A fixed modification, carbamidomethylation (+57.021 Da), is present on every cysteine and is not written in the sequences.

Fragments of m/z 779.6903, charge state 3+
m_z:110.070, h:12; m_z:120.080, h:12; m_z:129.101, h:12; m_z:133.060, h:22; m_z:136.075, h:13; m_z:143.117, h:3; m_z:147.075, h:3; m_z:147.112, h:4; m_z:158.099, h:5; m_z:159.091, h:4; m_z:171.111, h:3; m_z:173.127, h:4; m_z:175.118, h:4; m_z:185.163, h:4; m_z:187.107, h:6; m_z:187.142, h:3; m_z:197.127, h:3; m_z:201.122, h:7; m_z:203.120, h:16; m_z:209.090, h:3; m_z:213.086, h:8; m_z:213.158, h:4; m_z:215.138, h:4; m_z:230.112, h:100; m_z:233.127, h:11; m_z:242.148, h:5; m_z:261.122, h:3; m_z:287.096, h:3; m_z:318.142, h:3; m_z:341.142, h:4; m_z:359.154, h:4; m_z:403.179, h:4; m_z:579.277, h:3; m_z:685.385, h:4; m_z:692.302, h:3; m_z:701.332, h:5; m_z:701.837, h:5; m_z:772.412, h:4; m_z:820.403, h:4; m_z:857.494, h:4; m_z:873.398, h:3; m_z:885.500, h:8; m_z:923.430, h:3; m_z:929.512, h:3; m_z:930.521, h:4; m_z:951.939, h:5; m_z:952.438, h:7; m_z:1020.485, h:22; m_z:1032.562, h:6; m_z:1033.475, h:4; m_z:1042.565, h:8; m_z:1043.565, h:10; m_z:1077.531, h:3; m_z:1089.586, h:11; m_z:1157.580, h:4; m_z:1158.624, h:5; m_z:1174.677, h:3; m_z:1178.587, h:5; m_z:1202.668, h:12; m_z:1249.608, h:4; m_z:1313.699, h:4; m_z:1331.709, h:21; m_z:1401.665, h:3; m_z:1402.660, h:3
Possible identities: {"SSPYGTVEDPFHPAELCFGAR": "90%"}
Neutral mass: 2336.049 Da | Order not shown by the fragments: S1-P3, G5-D9, P10-F11, A14-A20
Marked peaks:
- immonium H, 110.070
- immonium F, 120.080
- immonium Y, 136.075
- a2, 147.075
- y1, 175.118
- y10++, 579.277
- y12++, 701.332
- y12++ M+1, 701.837
- y8, 923.430
- y17++, 951.939
- y17++ M+1, 952.438
- y9, 1020.485
- y18++, 1033.475
- y12, 1401.665
- y12 M+1, 1402.660

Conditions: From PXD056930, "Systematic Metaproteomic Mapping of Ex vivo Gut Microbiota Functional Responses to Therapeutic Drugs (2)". Ex vivo fecal microbiota cultured with drugs; proteins trypsin-digested; label-free nanoLC-MS/MS on C18 tip column, 1 h gradient, Orbitrap Exploris 480, DDA top-15 HCD. Sample conditions: organism: human gut metagenome; material: feces (ex vivo cultured gut microbiota). The digest was prepared with trypsin. These are HCD spectra acquired on Orbitrap Exploris 480.